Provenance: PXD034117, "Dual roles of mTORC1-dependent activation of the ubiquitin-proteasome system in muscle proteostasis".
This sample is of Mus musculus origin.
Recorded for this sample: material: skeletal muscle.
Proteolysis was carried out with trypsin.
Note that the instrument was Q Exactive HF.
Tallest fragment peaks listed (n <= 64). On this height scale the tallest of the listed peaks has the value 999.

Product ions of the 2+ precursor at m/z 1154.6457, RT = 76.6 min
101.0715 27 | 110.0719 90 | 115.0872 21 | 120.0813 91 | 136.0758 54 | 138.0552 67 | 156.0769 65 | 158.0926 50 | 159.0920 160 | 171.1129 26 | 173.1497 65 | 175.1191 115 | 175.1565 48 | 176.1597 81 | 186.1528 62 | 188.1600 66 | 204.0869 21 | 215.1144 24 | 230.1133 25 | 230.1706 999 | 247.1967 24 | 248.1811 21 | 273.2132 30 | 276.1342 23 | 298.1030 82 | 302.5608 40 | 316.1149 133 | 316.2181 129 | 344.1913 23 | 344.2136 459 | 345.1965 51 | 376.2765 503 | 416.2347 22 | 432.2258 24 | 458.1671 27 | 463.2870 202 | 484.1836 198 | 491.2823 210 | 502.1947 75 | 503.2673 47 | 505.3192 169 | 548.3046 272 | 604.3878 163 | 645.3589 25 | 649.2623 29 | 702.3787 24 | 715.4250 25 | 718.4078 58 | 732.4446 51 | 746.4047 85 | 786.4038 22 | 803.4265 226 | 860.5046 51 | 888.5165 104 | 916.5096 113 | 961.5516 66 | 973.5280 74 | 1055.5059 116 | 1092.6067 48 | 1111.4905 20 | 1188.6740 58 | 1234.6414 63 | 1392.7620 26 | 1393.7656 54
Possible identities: {"(tmt)-NFGPTGIGFGGLTQQVEK(tmt)": "confident, 99%"}
PTMs: a TMT 6/10/11-plex tag on the N-terminus and a TMT 6/10/11-plex tag on K18; Calculated monoisotopic mass: 2307.2629 Da; Precursor error: +6.0 ppm; Matched intensity: 67%; Taxon: Mus musculus; Measured neutral mass: 2307.277 Da; Residues the ladder does not order: none
Peaks accounted for: 230.1706 intact tag, 376.2765 y1, 344.2136 b1, 548.3046 b3, 803.4265 b6, 491.2823 b2, 463.2870 a2, 505.3192 y2, 604.3878 y3, 316.2181 a1, 916.5096 b7, 888.5165 a7, 120.0813 immonium F, 746.4047 b5, 973.5280 b8, 961.5516 y6, 1234.6414 b11, 1188.6740 y9, 718.4078 a5, 860.5046 y5, 732.4446 y4, 101.0715 immonium Q, 1392.7620 y11, 171.1129 internal GI, 645.3589 b4, 230.1133 internal TQ, 715.4250 y4-NH3, 786.4038 b6-NH3